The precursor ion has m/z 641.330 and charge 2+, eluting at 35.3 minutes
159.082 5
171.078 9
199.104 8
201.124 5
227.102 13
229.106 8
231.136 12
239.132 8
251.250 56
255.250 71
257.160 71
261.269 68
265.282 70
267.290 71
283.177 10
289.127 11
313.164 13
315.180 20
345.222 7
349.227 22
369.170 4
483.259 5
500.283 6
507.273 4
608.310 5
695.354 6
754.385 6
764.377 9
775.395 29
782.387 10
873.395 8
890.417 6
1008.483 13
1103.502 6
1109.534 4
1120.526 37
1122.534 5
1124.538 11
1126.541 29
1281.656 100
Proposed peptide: (+304.21)-SDTSSPEVR (prob. 0.99)
Modified residues: a TMTpro tag on the N-terminus
Calculated mass: 1280.6533 Da
Matched intensity: 31%
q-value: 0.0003
Residues the ladder does not order: T3-S4, P6-E7, V8-R9
Identified fragments: [(257.160, "y2-NH3+"), (483.259, "y4-NH3+"), (500.283, "y4+"), (507.273, "b2+"), (695.354, "b4+"), (764.377, "b5-H2O+"), (775.395, "y7+"), (782.387, "b5+"), (873.395, "y8-NH3+"), (890.417, "y8+"), (1008.483, "b7+"), (1281.656, "parent+")]

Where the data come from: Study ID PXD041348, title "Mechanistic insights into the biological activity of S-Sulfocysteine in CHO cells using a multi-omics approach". Sample from Cricetulus griseus. Conditions of this sample: run type: fraction series; strain: CHO-K1 GS; material: cells; extract: tryptic peptides, high pH reversed-phase fraction; fraction: fraction 1. Cleavage enzyme: trypsin. The mass spectrometer used for acquisition was timsTOF Pro.